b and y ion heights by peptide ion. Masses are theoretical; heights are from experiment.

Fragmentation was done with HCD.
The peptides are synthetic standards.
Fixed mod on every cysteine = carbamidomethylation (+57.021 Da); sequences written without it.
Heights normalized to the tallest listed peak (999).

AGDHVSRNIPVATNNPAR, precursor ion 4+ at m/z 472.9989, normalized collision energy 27
129.07 47 <b2>
172.11 235 <y3²⁺>
175.12 149 <y1>
229.13 32 <y4²⁺>
244.09 18 <b3>
246.16 110 <y2>
336.67 57 <y6²⁺>
343.21 998 <y3>
349.85 43 <b10³⁺>
381.15 26 <b4>
419.20 116 <b8²⁺>
440.23 97 <b13³⁺>
457.25 400 <y4>
475.74 999 <b9²⁺>
480.22 60 <b5>
516.26 44 <b15³⁺>
524.27 420 <b10²⁺>
571.29 289 <y5>
572.29 90 <b17³⁺>
573.80 881 <b11²⁺>
609.32 724 <b12²⁺>
659.85 307 <b13²⁺>
672.34 101 <y6>
716.87 223 <b14²⁺>
723.35 21 <b7>
743.38 55 <y7>
773.89 19 <b15²⁺>
837.40 33 <b8>
950.48 278 <b9>
1146.60 46 <b11>
1217.64 16 <b12>

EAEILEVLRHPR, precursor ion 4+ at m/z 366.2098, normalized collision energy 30
175.12 118 <y1>
201.09 45 <b2>
205.12 15 <y3²⁺>
272.17 140 <y2>
330.13 66 <b3>
339.71 130 <y5²⁺>
340.54 18 <y8³⁺>
389.25 449 <y6²⁺>
409.23 83 <y3>
453.77 999 <y7²⁺>
510.31 552 <y8²⁺>
566.85 76 <y9²⁺>
631.37 12 <y10²⁺>

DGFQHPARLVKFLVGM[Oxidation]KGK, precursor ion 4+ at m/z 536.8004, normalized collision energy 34
147.11 281 <y1>
173.06 96 <b2>
204.13 139 <y2>
240.14 60 <y4²⁺>
268.65 38 <y5²⁺>
318.18 60 <y6²⁺>
320.12 95 <b3>
332.23 111 <y3>
374.72 43 <y7²⁺>
448.18 27 <b4>
448.26 40 <y8²⁺>
479.26 71 <y4>
503.95 44 <b13³⁺>
511.76 56 <b9²⁺>
520.65 235 <y14³⁺>
536.29 999 <y5>
536.97 89 <b14³⁺>
561.30 82 <b10²⁺>
566.34 317 <y15³⁺>
585.24 95 <b5>
609.03 70 <y16³⁺>
625.34 117 <b11²⁺>
635.35 321 <y6>
658.05 86 <y17³⁺>
698.88 107 <b12²⁺>
755.42 44 <b13²⁺>
780.48 319 <y14²⁺>
895.51 42 <y8>

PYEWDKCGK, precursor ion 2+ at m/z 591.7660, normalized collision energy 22
147.11 122 <y1>
204.13 86 <y2>
261.12 699 <b2>
364.16 132 <y3>
390.17 538 <b3>
461.71 214 <y7²⁺>
492.26 453 <y4>
543.24 483 <y8²⁺>
576.25 150 <b4>
607.29 274 <y5>
691.27 452 <b5>
793.37 525 <y6>
819.37 54 <b6>
922.41 999 <y7>
979.40 65 <b7>
1036.42 83 <b8>
1085.47 269 <y8>

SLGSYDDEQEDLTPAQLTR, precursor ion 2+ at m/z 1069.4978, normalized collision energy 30
175.12 63 <y1>
201.12 93 <b2>
258.14 54 <b3>
276.17 93 <y2>
345.18 46 <b4>
389.25 122 <y3>
508.24 17 <b5>
517.31 73 <y4>
588.35 32 <y5>
623.27 25 <b6>
685.40 999 <y6>
738.29 25 <b7>
786.45 317 <y7>
867.34 30 <b8>
899.53 151 <y8>
995.40 18 <b9>
1014.56 187 <y9>
1124.44 12 <b10>
1143.60 164 <y10>
1239.46 24 <b11>
1271.66 114 <y11>
1352.55 9 <b12>
1400.70 58 <y12>
1453.60 8 <b13>
1515.73 65 <y13>
1630.76 76 <y14>
1793.82 15 <y15>
1937.87 7 <y17>

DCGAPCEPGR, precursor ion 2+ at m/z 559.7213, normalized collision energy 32
175.12 10 <y1>
232.14 5 <y2>
276.06 121 <b2>
329.19 174 <y3>
333.09 416 <b3>
358.16 190 <y6²⁺>
393.68 10 <y7²⁺>
404.12 83 <b4>
458.24 35 <y4>
618.27 39 <y5>
715.32 999 <y6>
786.36 59 <y7>
790.25 4 <b7>
843.38 358 <y8>

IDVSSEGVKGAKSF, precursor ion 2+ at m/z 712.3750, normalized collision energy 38
166.09 197 <y1>
229.12 999 <b2>
253.12 237 <y2>
328.19 152 <b3>
381.21 126 <y3>
452.25 36 <y4>
461.75 13 <y9²⁺>
505.27 54 <y10²⁺>
509.27 140 <y5>
548.79 117 <y11²⁺>
598.32 50 <y12²⁺>
629.84 16 <b13²⁺>
631.29 7 <b6>
637.37 327 <y6>
655.83 20 <y13²⁺>
736.44 36 <y7>
793.46 205 <y8>
922.50 92 <y9>
972.50 26 <b10>
1009.53 159 <y10>
1043.54 33 <b11>
1096.56 296 <y11>
1171.63 13 <b12>
1195.63 64 <y12>
1310.66 68 <y13>

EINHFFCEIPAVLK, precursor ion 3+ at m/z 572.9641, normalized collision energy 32
147.11 94 <y1>
243.13 18 <b2>
260.20 156 <y2>
264.18 211 <y5²⁺>
320.72 12 <y6²⁺>
359.27 86 <y3>
394.69 14 <b6²⁺>
430.30 81 <y4>
465.26 14 <y8²⁺>
474.71 16 <b7²⁺>
494.24 40 <b4>
527.36 999 <y5>
539.23 13 <b8²⁺>
640.44 146 <y6>
641.30 62 <b5>
680.86 17 <y11²⁺>
737.88 22 <y12²⁺>
769.48 131 <y7>
788.37 94 <b6>
929.51 67 <y8>
948.40 55 <b7>
1076.58 20 <y9>
1077.45 118 <b8>
1190.53 22 <b9>
1223.65 16 <y10>

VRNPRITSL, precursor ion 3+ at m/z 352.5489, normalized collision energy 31
132.10 617 <y1>
219.13 106 <y2>
256.18 151 <b2>
312.19 999 <b5²⁺>
368.73 68 <b6²⁺>
370.22 289 <b3>
419.26 244 <b7²⁺>
462.77 155 <b8²⁺>
623.37 33 <b5>

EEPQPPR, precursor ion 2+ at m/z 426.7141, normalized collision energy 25
175.12 23 <y1>
249.15 2 <y4²⁺>
259.09 69 <b2>
272.17 20 <y2>
297.67 999 <y5²⁺>
362.19 1 <y6²⁺>
369.22 518 <y3>
497.28 36 <y4>
594.34 366 <y5>
723.38 2 <y6>

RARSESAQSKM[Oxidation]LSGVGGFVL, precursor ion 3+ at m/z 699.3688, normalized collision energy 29
132.10 364 <y1>
231.17 512 <y2>
300.66 50 <b5²⁺>
344.18 107 <b6²⁺>
443.73 126 <b8²⁺>
487.24 86 <b9²⁺>
551.29 172 <b10²⁺>
624.81 88 <b11²⁺>
681.35 204 <b12²⁺>
724.87 86 <b13²⁺>
753.38 154 <b14²⁺>
802.91 158 <b15²⁺>
831.42 134 <b16²⁺>
859.93 450 <b17²⁺>
933.47 999 <b18²⁺>
934.98 424 <y18²⁺>
983.00 166 <b19²⁺>

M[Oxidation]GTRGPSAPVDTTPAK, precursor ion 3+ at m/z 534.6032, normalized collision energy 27
147.11 23 <y1>
205.06 12 <b2>
218.15 7 <y2>
231.61 2 <b4²⁺>
260.12 4 <b5²⁺>
308.65 9 <b6²⁺>
315.20 90 <y3>
316.67 1 <y6²⁺>
352.16 52 <b7²⁺>
387.68 131 <b8²⁺>
414.73 999 <y8²⁺>
416.25 21 <y4>
436.21 101 <b9²⁺>
450.25 23 <y9²⁺>
462.21 6 <b4>
485.74 19 <b10²⁺>
517.30 77 <y5>
519.23 16 <b5>
542.29 2 <y11²⁺>
543.26 14 <b11²⁺>
593.78 5 <b12²⁺>
632.33 317 <y6>
644.30 4 <b13²⁺>
648.85 8 <y13²⁺>
699.37 21 <y14²⁺>
703.32 68 <b7>
727.88 68 <y15²⁺>
731.39 155 <y7>
774.36 543 <b8>
828.45 325 <y8>
899.48 15 <y9>
970.48 5 <b10>
986.52 13 <y10>
1085.50 2 <b11>